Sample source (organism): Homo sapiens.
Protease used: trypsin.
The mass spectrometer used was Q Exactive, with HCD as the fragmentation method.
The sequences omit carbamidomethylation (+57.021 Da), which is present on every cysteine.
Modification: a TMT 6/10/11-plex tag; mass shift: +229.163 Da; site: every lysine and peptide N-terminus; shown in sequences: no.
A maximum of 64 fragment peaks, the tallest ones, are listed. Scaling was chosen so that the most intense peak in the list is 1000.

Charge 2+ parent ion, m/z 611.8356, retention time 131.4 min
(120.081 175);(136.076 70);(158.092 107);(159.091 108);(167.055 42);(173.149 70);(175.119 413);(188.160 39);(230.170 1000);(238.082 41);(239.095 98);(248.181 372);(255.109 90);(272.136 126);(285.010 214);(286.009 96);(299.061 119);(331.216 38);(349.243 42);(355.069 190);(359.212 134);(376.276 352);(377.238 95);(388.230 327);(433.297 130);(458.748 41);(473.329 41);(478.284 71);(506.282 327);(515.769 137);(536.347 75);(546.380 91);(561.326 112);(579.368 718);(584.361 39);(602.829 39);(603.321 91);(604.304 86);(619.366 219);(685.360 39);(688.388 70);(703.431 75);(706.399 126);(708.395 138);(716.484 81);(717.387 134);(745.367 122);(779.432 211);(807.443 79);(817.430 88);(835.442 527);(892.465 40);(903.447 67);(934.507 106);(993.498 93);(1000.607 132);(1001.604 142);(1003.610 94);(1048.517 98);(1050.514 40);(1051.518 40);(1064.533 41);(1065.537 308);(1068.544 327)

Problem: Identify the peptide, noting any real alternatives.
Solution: FEISEVNR
Est. probability: 0.98
Alternatives: none found

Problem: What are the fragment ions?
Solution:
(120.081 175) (imm(F));(136.076 70) (?);(158.092 107) (y1-NH3);(159.091 108) (?);(167.055 42) (?);(173.149 70) (?);(175.119 413) (y1);(188.160 39) (?);(230.170 1000) (cleaved tag);(238.082 41) (?);(239.095 98) (?);(248.181 372) (?);(255.109 90) (?);(272.136 126) (y2-NH3);(285.010 214) (?);(286.009 96) (?);(299.061 119) (?);(331.216 38) (?);(349.243 42) (a1);(355.069 190) (?);(359.212 134) (?);(376.276 352) (?);(377.238 95) (b1);(388.230 327) (y3);(433.297 130) (?);(458.748 41) (?);(473.329 41) (?);(478.284 71) (a2);(506.282 327) (b2);(515.769 137) (?);(536.347 75) (?);(546.380 91) (?);(561.326 112) (?);(579.368 718) (?);(584.361 39) (?);(602.829 39) (p-H2O^2);(603.321 91) (p-NH3^2);(604.304 86) (y5);(619.366 219) (b3);(685.360 39) (?);(688.388 70) (b4-H2O);(703.431 75) (?);(706.399 126) (b4);(708.395 138) (?);(716.484 81) (?);(717.387 134) (y6);(745.367 122) (?);(779.432 211) (?);(807.443 79) (a5);(817.430 88) (b5-H2O);(835.442 527) (b5);(892.465 40) (?);(903.447 67) (?);(934.507 106) (b6);(993.498 93) (?);(1000.607 132) (?);(1001.604 142) (?);(1003.610 94) (?);(1048.517 98) (?);(1050.514 40) (?);(1051.518 40) (?);(1064.533 41) (?);(1065.537 308) (?);(1068.544 327) (?)

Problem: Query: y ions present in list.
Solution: y1, y3, y5 and y6.

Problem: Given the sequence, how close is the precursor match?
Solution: Calc. m/z 611.8351, error +0.8 ppm.

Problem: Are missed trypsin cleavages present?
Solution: It has none.